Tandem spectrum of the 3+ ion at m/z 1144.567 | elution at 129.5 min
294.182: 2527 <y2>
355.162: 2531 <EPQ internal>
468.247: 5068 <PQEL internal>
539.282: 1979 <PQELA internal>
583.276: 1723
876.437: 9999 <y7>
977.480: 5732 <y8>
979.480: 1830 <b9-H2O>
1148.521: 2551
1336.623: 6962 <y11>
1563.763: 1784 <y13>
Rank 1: SIEEPQELAIDSLDVTQNITEETPQIEDFK (0.60)
Precursor neutral mass: 3430.679 Da

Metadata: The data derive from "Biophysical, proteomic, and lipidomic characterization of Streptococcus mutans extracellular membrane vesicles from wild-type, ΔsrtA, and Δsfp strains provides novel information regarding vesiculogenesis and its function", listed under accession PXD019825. Source species: Streptococcus mutans serotype C. Sample details: material: cytoplasmic membrane; medium: Terleckyj defined medium; genotype: sfp deletion. Enzymatic digestion was performed using trypsin. Instrument: Q Exactive HF.